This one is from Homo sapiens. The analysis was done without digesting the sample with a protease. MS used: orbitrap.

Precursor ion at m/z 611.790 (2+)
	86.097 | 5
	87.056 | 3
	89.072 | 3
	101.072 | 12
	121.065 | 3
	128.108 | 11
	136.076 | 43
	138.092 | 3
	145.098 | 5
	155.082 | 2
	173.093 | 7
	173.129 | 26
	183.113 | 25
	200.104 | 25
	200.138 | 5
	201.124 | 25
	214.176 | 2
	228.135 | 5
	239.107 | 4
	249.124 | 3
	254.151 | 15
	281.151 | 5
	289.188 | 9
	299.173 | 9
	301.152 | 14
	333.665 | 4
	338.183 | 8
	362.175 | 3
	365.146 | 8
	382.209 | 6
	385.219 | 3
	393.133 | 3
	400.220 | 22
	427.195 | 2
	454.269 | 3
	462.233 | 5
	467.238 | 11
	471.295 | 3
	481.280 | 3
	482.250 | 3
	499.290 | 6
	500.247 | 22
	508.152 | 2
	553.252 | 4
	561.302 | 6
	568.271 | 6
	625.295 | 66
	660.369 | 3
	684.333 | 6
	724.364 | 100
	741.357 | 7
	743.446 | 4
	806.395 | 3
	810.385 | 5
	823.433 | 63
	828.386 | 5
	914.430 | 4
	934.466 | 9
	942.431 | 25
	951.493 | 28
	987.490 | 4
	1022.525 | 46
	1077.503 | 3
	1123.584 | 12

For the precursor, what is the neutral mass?
With 1.00728 as the proton mass, (m/z − 1.00728) × 2 = 1221.565 Da.

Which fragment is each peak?
ion	m/z
y2 +YV	281.151
b3 +RLD	385.219
b4 +D	500.247
b6 +PS	684.333
b7 +G	741.357
b8 +S	828.386
b9 +N	942.431
b10(2+) +Y	553.252
b6-H2O(2+)	333.665
b7-H2O(2+)	362.175
b8-H2O	810.385
a9	914.430
immonium L/I	86.097
immonium N	87.056
immonium Y	136.076

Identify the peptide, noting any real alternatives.
RLDDPSGSNYV
Probability correct: 99%
Looks chimeric with: VTAQVVGTERY, charge 2, m/z 611.83; its peaks: b2 201.124, y2 338.183, b4 400.220, b5 499.290, y4 568.271, y5 625.295, y6 724.364, y7 823.433, y8 951.493, y9 1022.525, y10 1123.584